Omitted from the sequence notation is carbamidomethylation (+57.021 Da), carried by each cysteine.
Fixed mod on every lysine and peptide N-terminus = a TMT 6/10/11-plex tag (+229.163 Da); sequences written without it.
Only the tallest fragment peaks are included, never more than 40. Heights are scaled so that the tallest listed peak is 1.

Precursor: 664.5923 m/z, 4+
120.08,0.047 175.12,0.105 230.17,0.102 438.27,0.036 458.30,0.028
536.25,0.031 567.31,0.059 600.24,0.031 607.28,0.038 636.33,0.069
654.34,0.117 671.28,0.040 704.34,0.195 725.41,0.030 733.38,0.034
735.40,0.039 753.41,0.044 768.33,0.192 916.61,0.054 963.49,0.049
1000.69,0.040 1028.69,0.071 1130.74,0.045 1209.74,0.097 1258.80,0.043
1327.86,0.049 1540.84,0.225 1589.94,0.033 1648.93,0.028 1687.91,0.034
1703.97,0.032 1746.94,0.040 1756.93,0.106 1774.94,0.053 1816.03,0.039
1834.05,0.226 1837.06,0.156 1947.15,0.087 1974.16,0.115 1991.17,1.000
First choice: AHESVVKSEDFSLPAYM[Oxidation]DR
Conf.: firm, 99%
Calculated monoisotopic mass: 2654.3416 Da
Protein's organism: Homo sapiens
Annotation:
mz,ion
1540.84,b10
704.34,y6-CH4SO
768.33,y6
654.34,b4
1756.93,b12-H2O
175.12,y1
230.17,cleaved tag
1209.74,b7
636.33,b4-H2O
567.31,b3
1774.94,b12
120.08,imm(F)
753.41,b5
1746.94,a12
671.28,y5
735.40,b5-H2O
607.28,y5-CH4SO
438.27,b2
1687.91,b11
600.24,y4
536.25,y4-CH4SO
725.41,a5

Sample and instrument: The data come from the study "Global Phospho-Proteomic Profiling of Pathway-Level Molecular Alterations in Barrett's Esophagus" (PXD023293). The sample is from Homo sapiens. Sample details: material: esophageal biopsy; multiplexed: Barrett's esophagus, paired adjacent normal and non-Barrett's control biopsies. Proteins were subjected to digestion with trypsin. Data acquired on Q Exactive HF-X. These are deconvoluted peaks, so an ion of higher charge, the precursor included, can appear at its 1+ m/z.